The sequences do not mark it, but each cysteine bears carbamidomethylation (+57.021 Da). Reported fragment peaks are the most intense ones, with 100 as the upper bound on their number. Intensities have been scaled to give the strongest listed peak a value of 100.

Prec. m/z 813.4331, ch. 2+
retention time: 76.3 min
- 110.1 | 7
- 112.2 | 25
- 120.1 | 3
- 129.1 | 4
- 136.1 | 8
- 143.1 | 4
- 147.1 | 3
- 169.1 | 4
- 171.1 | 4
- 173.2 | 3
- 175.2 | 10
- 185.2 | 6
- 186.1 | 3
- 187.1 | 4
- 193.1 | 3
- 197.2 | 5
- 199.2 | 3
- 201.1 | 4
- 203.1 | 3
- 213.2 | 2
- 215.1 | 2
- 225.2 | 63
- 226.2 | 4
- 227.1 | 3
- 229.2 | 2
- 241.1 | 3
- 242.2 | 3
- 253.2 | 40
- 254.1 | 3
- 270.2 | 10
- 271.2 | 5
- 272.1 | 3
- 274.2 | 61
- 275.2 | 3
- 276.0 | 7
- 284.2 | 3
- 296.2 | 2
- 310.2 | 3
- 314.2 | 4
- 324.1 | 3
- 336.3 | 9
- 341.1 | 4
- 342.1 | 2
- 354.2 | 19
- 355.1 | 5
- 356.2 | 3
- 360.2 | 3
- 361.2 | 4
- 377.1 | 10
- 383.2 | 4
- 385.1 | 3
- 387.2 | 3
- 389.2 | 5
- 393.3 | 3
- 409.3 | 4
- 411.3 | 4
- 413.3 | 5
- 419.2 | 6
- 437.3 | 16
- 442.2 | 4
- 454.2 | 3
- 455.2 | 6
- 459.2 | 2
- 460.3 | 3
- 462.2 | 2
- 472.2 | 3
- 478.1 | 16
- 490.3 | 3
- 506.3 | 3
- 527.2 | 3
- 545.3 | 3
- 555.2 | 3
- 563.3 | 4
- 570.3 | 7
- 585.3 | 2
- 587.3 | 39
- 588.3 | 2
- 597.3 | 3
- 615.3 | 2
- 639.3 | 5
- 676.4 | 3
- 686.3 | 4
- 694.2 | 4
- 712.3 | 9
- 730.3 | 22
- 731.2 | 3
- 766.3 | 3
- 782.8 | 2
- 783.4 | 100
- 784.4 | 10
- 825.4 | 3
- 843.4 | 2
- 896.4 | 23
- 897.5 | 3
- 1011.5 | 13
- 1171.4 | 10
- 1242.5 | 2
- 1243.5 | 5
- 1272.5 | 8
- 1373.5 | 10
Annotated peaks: 112.2 = a1, 175.2 = y1, 225.2 = a2, 253.2 = b2, 274.2 = y2, 336.3 = b3-H2O, 354.2 = b3, 355.1 = b3 M+1, 389.2 = y3, 437.3 = b4-H2O, 455.2 = b4, 472.2 = y4-H2O, 490.3 = y4, 570.3 = y5-NH3, 587.3 = y5, 588.3 = y5 M+1, 597.3 = b5-H2O, 615.3 = b5, 686.3 = y6, 712.3 = b6-H2O, 730.3 = b6, 731.2 = b6 M+1, 766.3 = y7-NH3, 783.4 = y7, 784.4 = y7 M+1, 825.4 = b7-H2O, 843.4 = b7, 896.4 = y8, 897.5 = y8 M+1, 1011.5 = y9, 1171.4 = y10, 1373.5 = y12
Putative IDs:
  (+26.02)-LLTTCDIPVPTDVR (0.85)
PTMs: an acetaldehyde adduct on the N-terminus
Calculated mass: 1624.8494 Da
Error: +1.4 ppm
Matched intensity: 66%
Precursor neutral mass: 1624.852 Da

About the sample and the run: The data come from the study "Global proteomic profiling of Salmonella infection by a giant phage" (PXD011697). Organism: Salmonella phage SPN3US. Recorded for this sample: material: cells; medium: M9CA medium with glucose. Digested with trypsin. Instrument used: Orbitrap Fusion Lumos. MS2 resolution: low (0.5 m/z tolerance).